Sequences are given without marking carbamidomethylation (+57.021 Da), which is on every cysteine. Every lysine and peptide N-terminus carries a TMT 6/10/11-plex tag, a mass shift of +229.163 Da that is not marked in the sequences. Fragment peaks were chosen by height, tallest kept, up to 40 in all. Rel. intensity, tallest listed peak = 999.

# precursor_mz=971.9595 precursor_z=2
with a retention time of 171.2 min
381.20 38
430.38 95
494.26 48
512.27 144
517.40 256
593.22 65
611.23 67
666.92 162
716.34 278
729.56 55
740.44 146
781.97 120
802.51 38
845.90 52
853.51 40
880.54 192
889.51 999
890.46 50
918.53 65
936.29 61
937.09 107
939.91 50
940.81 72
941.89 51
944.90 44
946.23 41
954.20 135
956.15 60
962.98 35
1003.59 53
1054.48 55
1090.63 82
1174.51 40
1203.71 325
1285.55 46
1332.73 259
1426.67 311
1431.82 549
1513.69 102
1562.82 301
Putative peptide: SLSPDCGGSIEVMQSF (firm, 99%)
PTMs: only the fixed ones
Elemental formula: C79[13C]4H132N19[15N]O29S2
Calculated monoisotopic mass: 1941.9015 Da
Protein match: WD repeat-containing protein 36 (WDR36, Q8NI36)
Location: 805-820
Precursor neutral mass: 1941.904 Da
Termini: one end was not made by the enzyme
Fragment assignments: 889.51 [b6], 1431.82 [b12], 1203.71 [b10], 1426.67 [y13], 1562.82 [b13], 1332.73 [b11], 517.40 [b3], 740.44 [y6], 512.27 [y4], 1513.69 [y14], 430.38 [b2], 1090.63 [b9], 611.23 [y5], 918.53 [a7], 729.56 [b5], 1054.48 [y10], 1003.59 [b8], 890.46 [b6 13C], 494.26 [y4-H2O], 853.51 [y7], 381.20 [y3], 962.98 [precursor-H2O²⁺]

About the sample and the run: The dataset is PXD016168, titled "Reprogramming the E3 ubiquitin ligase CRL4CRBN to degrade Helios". Sample: Homo sapiens. The protease here was trypsin. Instrument = Orbitrap Fusion Lumos; fragmentation = CID. Fragment masses are of low resolution, good to about 0.5 m/z.